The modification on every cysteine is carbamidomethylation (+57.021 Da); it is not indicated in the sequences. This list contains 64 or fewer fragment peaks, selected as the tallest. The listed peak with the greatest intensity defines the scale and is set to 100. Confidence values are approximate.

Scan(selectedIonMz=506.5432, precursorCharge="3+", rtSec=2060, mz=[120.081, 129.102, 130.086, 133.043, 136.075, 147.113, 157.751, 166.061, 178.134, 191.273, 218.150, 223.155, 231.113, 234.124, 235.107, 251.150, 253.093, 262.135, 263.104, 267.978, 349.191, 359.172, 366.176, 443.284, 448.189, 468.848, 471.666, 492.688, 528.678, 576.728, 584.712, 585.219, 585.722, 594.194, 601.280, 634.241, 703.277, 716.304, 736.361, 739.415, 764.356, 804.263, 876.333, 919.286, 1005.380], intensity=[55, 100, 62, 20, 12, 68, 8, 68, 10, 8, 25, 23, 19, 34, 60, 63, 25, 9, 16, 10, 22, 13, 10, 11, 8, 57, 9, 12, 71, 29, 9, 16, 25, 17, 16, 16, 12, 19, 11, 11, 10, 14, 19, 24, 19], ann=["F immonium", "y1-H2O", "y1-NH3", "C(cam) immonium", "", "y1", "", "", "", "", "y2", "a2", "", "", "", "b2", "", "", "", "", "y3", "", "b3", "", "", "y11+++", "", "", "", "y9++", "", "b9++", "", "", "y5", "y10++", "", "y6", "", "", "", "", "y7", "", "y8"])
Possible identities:
- LHDFECDHDMAK | 0.99
Calculated mass: 1516.6075 Da
Precursor error: +0.2 ppm
Intensity explained: 54%
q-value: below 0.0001
Protein: Stress-activated map kinase-interacting protein 1 (LOC113494528, A0A7E5VK86)
Location: 473-484
Measured neutral mass: 1516.608 Da
Stretches of unproven order: H8-D9

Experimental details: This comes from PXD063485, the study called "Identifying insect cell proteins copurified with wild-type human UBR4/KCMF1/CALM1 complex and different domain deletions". Material from Trichoplusia ni was analysed. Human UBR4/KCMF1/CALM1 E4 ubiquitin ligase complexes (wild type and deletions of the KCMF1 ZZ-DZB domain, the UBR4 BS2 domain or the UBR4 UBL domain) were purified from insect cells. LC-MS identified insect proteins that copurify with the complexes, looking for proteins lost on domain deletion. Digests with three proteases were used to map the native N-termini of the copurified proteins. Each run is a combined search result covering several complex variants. Digested with trypsin. Acquired on Orbitrap Exploris 480 with HCD.